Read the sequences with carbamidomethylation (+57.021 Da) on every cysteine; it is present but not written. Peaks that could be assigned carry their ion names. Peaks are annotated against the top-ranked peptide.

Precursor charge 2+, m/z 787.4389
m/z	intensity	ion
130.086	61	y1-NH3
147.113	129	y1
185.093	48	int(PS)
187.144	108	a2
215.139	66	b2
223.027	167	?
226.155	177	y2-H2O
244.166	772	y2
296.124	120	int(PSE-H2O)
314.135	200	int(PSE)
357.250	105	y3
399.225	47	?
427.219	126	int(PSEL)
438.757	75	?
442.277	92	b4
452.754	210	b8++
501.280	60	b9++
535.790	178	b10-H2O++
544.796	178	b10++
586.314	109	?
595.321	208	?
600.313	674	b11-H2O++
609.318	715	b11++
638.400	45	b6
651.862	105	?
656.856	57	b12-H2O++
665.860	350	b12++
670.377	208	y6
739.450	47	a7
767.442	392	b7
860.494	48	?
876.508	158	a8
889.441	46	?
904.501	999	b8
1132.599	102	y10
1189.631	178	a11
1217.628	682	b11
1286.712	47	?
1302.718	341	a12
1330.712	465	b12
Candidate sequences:
1. TIARPVEHPSELPK	0.99
Modifications: none
Formula: C70H116N20O21
Calculated mass: 1572.8624 Da
Precursor error: +0.5 ppm
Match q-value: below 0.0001
Protein: Glutamine synthetase (KK1_005408, A0A151U0G8)

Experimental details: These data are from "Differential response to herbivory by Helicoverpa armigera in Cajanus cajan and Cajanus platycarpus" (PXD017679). Sampled organism(s): Cajanus cajan. Sample conditions: material: leaf. The proteins underwent trypsin digestion. Acquisition instrument: Q Exactive HF.